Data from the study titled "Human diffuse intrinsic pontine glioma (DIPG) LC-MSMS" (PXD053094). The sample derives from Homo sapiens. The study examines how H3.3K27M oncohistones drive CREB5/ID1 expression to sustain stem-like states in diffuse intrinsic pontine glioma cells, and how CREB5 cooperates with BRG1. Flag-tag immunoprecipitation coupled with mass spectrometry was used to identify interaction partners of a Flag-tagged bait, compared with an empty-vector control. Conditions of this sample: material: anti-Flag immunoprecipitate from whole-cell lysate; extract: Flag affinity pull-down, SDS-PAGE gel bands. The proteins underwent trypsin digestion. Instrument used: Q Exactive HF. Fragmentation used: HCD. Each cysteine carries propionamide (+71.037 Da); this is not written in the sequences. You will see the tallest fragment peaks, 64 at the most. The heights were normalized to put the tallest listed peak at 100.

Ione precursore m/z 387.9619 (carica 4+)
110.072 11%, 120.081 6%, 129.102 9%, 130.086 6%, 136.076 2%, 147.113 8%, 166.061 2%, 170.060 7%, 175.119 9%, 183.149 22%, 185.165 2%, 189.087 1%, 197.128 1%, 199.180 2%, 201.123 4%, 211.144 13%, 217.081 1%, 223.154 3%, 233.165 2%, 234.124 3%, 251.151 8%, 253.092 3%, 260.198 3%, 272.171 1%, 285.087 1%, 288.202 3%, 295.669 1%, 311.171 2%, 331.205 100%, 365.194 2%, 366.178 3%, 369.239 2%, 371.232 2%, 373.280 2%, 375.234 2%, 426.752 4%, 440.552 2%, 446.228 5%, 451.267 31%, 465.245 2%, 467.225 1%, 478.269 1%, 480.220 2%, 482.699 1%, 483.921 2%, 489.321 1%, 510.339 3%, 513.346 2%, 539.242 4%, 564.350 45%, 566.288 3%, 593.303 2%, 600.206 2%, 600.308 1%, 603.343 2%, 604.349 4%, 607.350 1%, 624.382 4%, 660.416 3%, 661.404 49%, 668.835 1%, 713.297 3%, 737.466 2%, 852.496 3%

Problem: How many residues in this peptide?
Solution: 13 residues long.

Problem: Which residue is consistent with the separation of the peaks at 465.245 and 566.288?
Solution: They sit 101.043 apart, and that matches threonine (T) (residue mass 101.048).

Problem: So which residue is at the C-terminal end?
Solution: Lysine, symbol K.

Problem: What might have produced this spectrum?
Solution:
1. VLHDTMDLNHLLK [99%]

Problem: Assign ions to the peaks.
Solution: 110.072 H immonium, 129.102 y1-H2O, 130.086 y1-NH3, 147.113 y1, 185.165 a2, 260.198 y2, 369.239 y6^2, 373.280 y3, 426.752 y7^2, 446.228 y11^3, 465.245 b4, 483.921 y12^3, 510.339 y4, 566.288 b5, 600.308 y10^2, 607.350 y5-NH3, 624.382 y5, 668.835 y11^2, 737.466 y6, 852.496 y7